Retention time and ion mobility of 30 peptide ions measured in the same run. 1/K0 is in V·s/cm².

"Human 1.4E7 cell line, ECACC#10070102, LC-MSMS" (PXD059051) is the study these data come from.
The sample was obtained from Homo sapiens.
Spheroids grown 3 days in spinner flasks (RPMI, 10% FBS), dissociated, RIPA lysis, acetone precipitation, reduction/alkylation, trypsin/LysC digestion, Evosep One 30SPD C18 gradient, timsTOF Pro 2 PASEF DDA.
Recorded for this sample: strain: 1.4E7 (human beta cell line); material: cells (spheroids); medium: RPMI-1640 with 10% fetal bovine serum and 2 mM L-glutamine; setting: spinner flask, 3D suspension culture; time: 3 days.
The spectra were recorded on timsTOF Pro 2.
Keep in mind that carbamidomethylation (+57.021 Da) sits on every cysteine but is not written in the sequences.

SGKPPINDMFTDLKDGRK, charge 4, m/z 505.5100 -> 1/K0 0.784, RT 23.3 min
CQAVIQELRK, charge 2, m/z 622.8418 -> 1/K0 0.910, RT 15.0 min
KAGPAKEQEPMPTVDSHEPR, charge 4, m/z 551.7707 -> 1/K0 0.828, RT 9.8 min
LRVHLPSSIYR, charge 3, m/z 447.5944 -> 1/K0 0.779, RT 22.9 min
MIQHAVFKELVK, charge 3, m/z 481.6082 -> 1/K0 0.776, RT 20.9 min
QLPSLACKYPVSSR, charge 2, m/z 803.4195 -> 1/K0 1.059, RT 21.7 min
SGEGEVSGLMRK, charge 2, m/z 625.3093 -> 1/K0 0.911, RT 14.0 min
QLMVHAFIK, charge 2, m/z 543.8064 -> 1/K0 0.871, RT 25.2 min
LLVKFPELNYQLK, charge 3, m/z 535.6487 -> 1/K0 0.860, RT 35.9 min
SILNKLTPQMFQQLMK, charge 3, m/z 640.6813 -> 1/K0 0.820, RT 41.0 min
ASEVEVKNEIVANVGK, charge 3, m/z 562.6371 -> 1/K0 0.813, RT 22.5 min
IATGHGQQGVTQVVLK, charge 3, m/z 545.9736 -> 1/K0 0.852, RT 16.6 min
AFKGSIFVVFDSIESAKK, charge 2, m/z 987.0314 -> 1/K0 1.227, RT 38.8 min
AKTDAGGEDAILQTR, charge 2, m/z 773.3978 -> 1/K0 0.995, RT 14.7 min
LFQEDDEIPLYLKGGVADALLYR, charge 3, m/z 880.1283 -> 1/K0 0.987, RT 42.1 min
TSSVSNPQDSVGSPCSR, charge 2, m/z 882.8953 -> 1/K0 1.041, RT 10.6 min
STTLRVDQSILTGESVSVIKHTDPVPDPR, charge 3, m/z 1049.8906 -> 1/K0 1.219, RT 32.2 min
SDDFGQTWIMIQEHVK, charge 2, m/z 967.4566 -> 1/K0 1.169, RT 38.3 min
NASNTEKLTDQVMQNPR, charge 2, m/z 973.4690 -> 1/K0 1.192, RT 17.3 min
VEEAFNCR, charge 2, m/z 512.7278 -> 1/K0 0.821, RT 10.9 min
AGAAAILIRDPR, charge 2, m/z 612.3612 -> 1/K0 0.959, RT 20.6 min
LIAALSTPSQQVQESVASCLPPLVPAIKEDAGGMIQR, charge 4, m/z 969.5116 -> 1/K0 1.163, RT 41.8 min
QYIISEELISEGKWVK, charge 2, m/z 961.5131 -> 1/K0 1.190, RT 35.1 min
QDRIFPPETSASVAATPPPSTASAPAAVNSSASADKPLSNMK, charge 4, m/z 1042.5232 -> 1/K0 1.217, RT 27.7 min
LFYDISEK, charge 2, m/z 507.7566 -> 1/K0 0.831, RT 25.5 min
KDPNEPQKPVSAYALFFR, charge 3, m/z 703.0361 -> 1/K0 0.895, RT 33.3 min
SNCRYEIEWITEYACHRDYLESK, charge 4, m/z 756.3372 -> 1/K0 0.896, RT 33.9 min
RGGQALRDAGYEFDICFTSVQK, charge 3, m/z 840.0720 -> 1/K0 0.943, RT 31.9 min
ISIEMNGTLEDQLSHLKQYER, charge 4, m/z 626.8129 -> 1/K0 0.835, RT 35.5 min
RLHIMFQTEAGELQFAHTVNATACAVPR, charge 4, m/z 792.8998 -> 1/K0 1.010, RT 33.0 min